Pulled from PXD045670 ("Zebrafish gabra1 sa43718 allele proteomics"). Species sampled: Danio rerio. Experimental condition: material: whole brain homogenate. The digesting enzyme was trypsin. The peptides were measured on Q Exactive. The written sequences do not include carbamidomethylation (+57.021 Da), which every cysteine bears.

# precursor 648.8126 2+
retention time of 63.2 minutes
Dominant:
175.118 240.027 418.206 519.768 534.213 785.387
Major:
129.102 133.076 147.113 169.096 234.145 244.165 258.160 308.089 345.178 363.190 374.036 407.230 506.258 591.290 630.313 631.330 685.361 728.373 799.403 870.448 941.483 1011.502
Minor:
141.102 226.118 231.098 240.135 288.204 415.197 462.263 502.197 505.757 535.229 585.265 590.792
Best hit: EEPAANANANAPK
ID confidence: 0.99
Modifications: none
Elemental formula: C53H85N17O21
Theoretical neutral mass: 1295.6106 Da
Precursor mass error: +0.0 ppm
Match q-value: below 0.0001
Source protein: Brain acid soluble protein 1 homolog (basp1, Q1RM09)
Location: 85-97
Residues whose order the peaks leave open: A7-A11
Marked peaks: 129.102 (y1-H2O), 147.113 (y1), 231.098 (a2), 240.135 (int. PAA), 244.165 (y2), 519.768 (y11++), 685.361 (y7), 799.403 (y8), 870.448 (y9), 941.483 (y10)